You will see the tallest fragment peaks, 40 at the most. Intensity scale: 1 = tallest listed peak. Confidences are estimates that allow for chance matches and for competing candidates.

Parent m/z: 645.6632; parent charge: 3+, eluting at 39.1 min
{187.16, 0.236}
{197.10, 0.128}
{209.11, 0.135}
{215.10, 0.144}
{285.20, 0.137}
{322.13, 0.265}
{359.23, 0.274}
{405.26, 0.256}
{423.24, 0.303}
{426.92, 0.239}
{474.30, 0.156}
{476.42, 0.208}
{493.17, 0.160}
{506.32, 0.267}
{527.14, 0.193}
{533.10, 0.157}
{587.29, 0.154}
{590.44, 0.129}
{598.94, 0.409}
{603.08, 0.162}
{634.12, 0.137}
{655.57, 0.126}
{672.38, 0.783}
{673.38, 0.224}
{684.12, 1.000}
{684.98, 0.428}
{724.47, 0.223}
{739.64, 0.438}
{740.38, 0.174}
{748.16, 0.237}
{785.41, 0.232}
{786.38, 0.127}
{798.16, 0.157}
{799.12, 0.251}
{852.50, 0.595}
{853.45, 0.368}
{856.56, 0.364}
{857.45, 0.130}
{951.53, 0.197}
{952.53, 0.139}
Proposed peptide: EPLTQGINMVGAHIDSPR (prob. 99%)
Chemical formula: C82H135N25O27S
Monoisotopic mass: 1933.9680 Da
Bond coverage: 10 of 17
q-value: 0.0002
Protein: M18 family aminopeptidase (Ccel_1926, B8I3D1)
Location: 102-119
Species: Ruminiclostridium cellulolyticum
Measured neutral mass: 1933.968 Da
Stretches of unproven order: E1-T4, N8-M9, G11-A12, S16-R18
Fragment annotation: 209.11: b2-H2O, 322.13: b3-H2O, 359.23: y3, 423.24: b4-H2O, 426.92: y8^2, 474.30: y4, 476.42: y9^2, 587.29: y5, 598.94: y11^2, 655.57: y12^2, 684.12: y13^2, 724.47: y6, 748.16: y14^2, 852.50: y8, 951.53: y9, 952.53: y9 M+1

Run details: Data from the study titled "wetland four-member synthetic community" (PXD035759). Peptides were generated by digestion with trypsin. Instrument = LTQ Orbitrap Elite; fragmentation = HCD. Fragment masses are of low resolution, good to about 0.5 m/z.